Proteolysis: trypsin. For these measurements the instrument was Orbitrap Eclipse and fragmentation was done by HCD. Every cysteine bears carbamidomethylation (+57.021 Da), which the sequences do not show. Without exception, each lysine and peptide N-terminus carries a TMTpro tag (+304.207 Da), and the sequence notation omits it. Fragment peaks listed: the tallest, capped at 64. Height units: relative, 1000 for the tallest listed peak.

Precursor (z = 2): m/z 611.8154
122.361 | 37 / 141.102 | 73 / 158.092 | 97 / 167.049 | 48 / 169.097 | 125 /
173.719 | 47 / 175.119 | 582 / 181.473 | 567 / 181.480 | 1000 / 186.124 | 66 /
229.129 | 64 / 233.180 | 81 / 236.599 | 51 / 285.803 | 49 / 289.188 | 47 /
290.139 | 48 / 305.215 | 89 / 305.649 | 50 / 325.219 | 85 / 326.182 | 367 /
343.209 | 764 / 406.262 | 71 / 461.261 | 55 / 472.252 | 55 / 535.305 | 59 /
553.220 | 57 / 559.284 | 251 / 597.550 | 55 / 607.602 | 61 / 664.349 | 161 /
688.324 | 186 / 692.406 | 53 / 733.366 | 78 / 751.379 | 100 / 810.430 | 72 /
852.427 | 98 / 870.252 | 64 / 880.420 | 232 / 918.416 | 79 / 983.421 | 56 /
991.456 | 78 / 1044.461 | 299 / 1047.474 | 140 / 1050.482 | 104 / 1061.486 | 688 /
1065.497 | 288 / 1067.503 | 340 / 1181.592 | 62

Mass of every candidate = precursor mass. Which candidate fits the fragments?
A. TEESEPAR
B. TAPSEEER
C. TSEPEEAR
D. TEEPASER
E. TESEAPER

A.

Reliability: firm, 99%
Assigned peaks: 158.092: y1-17; 175.119: y1; 229.129: y2-17; 305.215: tag ion; 326.182: y3-17; 343.209: y3; 406.262: b1; 472.252: y4; 535.305: b2; 559.284: y5; 664.349: b3; 688.324: y6; 733.366: b4-18; 751.379: b4; 852.427: a5; 880.420: b5